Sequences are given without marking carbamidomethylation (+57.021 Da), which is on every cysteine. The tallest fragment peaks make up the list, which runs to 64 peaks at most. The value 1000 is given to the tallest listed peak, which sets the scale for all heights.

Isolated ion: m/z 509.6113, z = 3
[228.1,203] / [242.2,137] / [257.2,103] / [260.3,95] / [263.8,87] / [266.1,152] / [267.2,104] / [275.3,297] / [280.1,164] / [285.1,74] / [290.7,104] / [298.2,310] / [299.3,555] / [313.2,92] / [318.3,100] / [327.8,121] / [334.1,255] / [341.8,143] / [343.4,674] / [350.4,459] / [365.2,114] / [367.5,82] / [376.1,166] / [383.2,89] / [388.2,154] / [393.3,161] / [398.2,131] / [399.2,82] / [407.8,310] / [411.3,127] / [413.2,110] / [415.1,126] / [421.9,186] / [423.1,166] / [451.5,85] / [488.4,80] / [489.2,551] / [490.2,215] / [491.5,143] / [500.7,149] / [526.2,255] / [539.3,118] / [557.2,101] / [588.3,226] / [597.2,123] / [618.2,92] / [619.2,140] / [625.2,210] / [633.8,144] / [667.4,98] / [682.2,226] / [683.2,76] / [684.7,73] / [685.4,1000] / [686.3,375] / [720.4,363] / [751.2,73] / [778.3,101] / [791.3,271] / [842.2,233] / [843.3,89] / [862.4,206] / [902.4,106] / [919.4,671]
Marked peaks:
- 275.3: y2 +KK
- 388.2: y3 +I
- 489.2: y4 +T
- 588.3: y5 +V
- 685.4: y6 +P
- 343.4: y6 2+
- 902.4: y8 +GC
- 633.8: y11 2+ +HQV
- 398.2: b3 +LM[Oxidation]H
- 526.2: b4 +Q
- 263.8: b4 2+
- 625.2: b5 +V
- 313.2: b5 2+
- 682.2: b6 +G
- 341.8: b6 2+
- 842.2: b7 +C
- 490.2: y4 M+1
- 683.2: b6 M+1
- 686.3: y6 M+1
- 843.3: b7 M+1
Likeliest peptide: LM[Oxidation]HQVGCPVTIKK, probability 99%
PTMs: oxidation on M2
Chemical formula: C66H115N19O18S2
Monoisotopic mass: 1525.8109 Da
Precursor mass error: +0.8 ppm
Matched intensity: 41%
From protein: Homoserine dehydrogenase (hom, P19582)
Protein's organism: Bacillus subtilis

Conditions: Source organism: Bacillus subtilis subsp. subtilis NCIB 3610 = ATCC 6051 = DSM 10. Sample conditions: strain: NCIB 3610; material: pellicle biofilm cells; time: 32 h. Digestion protease: trypsin. The method of fragmentation was HCD. Fragment m/z values are accurate only to about 0.5.